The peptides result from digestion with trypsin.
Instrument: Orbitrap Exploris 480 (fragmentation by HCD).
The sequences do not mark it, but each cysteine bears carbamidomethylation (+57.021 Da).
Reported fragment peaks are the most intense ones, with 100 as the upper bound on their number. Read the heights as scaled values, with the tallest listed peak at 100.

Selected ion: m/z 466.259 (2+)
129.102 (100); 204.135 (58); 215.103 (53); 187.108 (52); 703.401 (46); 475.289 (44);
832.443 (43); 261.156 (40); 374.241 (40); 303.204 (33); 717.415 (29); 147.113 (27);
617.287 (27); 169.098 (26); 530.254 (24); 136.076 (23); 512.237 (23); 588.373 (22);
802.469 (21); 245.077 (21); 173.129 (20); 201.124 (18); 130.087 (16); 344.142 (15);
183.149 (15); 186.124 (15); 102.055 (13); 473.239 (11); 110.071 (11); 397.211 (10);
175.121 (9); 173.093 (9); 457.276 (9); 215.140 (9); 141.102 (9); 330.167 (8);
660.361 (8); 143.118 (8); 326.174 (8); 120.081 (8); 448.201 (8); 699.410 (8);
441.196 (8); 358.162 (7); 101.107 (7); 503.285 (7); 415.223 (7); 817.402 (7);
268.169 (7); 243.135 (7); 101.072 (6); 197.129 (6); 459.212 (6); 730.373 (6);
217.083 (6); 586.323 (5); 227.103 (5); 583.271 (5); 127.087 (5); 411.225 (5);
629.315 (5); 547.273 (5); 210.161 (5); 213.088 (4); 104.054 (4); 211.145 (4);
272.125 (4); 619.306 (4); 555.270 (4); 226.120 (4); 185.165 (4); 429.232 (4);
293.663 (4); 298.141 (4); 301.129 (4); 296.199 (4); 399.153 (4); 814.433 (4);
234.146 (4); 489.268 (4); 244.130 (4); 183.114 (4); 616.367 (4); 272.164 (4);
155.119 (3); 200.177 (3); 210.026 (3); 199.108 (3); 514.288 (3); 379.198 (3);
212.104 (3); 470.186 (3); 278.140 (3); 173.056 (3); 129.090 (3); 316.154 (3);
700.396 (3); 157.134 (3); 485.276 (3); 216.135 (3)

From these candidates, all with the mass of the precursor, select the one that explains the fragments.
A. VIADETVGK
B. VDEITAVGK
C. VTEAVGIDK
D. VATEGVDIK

(B)
Matched b and y ions by option: 5 for A, 11 for B, 4 for C and 4 for D.

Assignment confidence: 99%
Assignments:
101.107,imm. K
102.055,imm. E
129.102,y1-H2O
130.087,y1-NH3
147.113,y1
186.124,y2-H2O
187.108,a2
204.135,y2
215.103,b2
272.164,internal-TAV
303.204,y3
316.154,a3
344.142,b3
358.162,internal-DEI
374.241,y4
415.223,internal-EITA
457.276,y5-H2O
459.212,internal-DEIT
475.289,y5
588.373,y6
629.315,b6
699.410,y7-H2O
700.396,y7-NH3
717.415,y7
814.433,y8-H2O
832.443,y8
Apparently also in the isolation window: KVSLELGGK (2+, m/z 465.78): y3 261.156, y5 503.285, y6 616.367, y7 703.401, y8 802.469